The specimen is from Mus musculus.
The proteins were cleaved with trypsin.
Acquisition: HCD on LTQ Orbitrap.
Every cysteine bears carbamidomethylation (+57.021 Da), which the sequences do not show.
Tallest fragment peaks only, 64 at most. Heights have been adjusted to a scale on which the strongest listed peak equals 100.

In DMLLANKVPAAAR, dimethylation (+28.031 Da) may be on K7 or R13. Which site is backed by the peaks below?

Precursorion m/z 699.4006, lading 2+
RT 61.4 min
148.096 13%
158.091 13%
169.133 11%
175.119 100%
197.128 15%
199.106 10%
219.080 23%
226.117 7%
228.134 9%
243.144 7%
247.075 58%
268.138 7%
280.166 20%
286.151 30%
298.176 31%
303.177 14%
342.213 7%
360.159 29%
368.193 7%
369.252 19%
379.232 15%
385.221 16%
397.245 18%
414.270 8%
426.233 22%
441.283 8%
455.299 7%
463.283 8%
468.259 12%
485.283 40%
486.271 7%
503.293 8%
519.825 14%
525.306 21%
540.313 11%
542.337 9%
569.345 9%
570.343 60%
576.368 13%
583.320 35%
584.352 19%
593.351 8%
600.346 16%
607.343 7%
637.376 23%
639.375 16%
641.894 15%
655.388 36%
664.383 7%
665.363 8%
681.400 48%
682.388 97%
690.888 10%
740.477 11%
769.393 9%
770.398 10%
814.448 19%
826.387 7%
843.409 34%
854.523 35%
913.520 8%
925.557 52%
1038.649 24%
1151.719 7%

Agreement with y_1 at 175.119, y_5 at 485.283 and y_6 at 584.352 is found for K7 but not for R13. The site is K7: DMLLANK(me2)VPAAAR.

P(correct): 0.90
Peaks accounted for: {"y_1": 175.119, "y_5": 485.283, "y_6": 584.352, "y_7": 740.477, "y_8": 854.523, "y_9": 925.557, "y_9²⁺": 463.283, "y_10": 1038.649, "y_10²⁺": 519.825, "y_11": 1151.719, "y_11²⁺": 576.368, "y_12²⁺": 641.894, "b_2": 247.075, "b_3": 360.159, "b_7": 814.448, "b_8": 913.520, "y_1-NH3": 158.091, "y_5-NH3": 468.259, "a_2": 219.080, "precursor-NH3²⁺": 690.888, "internal ANK(me2)": 342.213, "internal ANK(me2)V": 441.283, "internal LANK(me2)": 455.299}